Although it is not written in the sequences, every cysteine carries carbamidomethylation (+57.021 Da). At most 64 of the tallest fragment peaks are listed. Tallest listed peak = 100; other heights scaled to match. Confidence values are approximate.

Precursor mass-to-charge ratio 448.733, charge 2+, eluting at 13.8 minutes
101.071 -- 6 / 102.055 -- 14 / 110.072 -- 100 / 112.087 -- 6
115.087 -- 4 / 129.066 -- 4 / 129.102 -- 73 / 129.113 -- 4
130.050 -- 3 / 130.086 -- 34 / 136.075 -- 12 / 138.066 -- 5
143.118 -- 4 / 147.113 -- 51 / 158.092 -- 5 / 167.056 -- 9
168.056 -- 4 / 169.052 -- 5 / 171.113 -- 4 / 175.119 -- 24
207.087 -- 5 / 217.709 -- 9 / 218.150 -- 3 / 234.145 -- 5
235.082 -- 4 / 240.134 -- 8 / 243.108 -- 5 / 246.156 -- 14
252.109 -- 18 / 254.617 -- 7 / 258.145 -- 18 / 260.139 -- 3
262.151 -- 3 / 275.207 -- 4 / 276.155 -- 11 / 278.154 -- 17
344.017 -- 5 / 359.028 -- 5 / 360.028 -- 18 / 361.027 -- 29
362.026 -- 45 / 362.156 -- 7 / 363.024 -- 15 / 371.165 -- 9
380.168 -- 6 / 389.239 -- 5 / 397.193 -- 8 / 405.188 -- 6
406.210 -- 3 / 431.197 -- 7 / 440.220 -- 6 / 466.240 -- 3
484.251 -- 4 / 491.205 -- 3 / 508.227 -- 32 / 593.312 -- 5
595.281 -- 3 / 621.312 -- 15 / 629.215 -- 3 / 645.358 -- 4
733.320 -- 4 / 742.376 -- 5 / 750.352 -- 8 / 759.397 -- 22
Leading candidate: HNQQLEK
Conf.: high, 99%
Modified residues: none; Formula: C37H61N13O13; Backbone bonds with an ion: 6 of 6; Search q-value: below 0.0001; Protein match: ERC protein 2 (ERC2, O15083); Taxon: Homo sapiens; Measured neutral mass: 895.451 Da
Peak identities: 101.071 Q immonium, 102.055 E immonium, 110.072 H immonium, 129.102 y1-18, 130.086 y1-17, 147.113 y1, 235.082 b2-17, 243.108 internal NQ, 252.109 b2, 254.617 b4(2+), 258.145 y2-18, 276.155 y2, 362.156 b3-18, 371.165 internal NQQ, 380.168 b3, 389.239 y3, 440.220 precursor-17(2+), 484.251 internal NQQL, 491.205 b4-17, 508.227 b4, 593.312 a5, 621.312 b5, 645.358 y5, 733.320 b6-17, 742.376 y6-17, 750.352 b6, 759.397 y6

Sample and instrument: Sample source (organism): Homo sapiens. Sample conditions: material: brain tissue; clinical group: idiopathic Parkinson's disease. Enzyme used for proteolysis: trypsin. Instrument: Q Exactive HF; fragmentation: HCD.